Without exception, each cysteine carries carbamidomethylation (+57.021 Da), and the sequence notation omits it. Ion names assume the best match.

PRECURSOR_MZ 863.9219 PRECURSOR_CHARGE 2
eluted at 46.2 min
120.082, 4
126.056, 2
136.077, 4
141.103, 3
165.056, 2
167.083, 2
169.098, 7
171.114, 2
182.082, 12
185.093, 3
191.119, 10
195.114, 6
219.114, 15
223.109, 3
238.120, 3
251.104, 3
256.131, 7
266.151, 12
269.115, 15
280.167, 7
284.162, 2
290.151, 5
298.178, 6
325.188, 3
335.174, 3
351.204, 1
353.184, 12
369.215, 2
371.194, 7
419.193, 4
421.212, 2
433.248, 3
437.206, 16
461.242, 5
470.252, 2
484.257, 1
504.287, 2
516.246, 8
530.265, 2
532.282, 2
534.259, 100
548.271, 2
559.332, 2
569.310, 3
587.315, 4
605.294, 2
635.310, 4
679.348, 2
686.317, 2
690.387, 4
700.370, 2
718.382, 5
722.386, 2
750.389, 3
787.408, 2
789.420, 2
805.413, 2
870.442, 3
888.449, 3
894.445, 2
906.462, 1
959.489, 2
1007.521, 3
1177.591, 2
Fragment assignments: b2-H2O 167.08 | b2 185.09 | b3-H2O 280.17 | b3 298.18 | b4-H2O 351.20 | b4 369.22 | y4-H2O 530.27 | y4 548.27
Best match: PSLASQTNVGSHCRGR
Match probability: 0.45
Other candidates: none

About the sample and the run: Organism of origin: Homo sapiens. The sample: material: BCL6 immunocomplex gel band; extract: BCL6 immunoprecipitation, in-gel trypsin digest; treatment: bait: BCL6. The peptides result from digestion with trypsin. The instrument was Orbitrap Fusion Lumos, and the fragmentation method was HCD.